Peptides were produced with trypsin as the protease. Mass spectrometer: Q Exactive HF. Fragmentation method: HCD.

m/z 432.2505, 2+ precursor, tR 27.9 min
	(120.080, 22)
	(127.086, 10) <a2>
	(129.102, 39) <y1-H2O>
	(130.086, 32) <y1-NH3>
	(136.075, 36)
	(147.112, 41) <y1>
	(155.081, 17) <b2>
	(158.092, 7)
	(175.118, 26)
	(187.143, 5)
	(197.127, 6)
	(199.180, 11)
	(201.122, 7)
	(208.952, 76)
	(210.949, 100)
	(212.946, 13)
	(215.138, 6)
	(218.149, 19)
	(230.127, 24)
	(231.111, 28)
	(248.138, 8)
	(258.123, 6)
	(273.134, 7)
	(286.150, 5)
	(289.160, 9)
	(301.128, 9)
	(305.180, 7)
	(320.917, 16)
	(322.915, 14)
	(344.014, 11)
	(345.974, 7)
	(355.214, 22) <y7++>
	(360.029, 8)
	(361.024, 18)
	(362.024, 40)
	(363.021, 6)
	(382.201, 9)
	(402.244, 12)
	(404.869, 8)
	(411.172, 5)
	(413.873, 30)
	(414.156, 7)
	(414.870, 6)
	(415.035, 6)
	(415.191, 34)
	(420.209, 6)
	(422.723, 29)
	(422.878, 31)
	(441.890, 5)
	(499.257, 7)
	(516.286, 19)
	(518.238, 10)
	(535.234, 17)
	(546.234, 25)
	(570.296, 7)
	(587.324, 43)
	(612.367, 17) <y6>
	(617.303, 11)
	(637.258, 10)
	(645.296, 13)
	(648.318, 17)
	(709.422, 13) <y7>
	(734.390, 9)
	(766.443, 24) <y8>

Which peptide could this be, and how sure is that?
PGPPTGPIK, 98%

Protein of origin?
Titin (Ttn, A2ASS6), residues 22948 to 22956.

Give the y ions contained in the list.
y1, y6, y7 and y8.

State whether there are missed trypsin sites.
Zero missed sites.

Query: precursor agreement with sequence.
Theory gives m/z 432.2529; the error is then -5.6 ppm.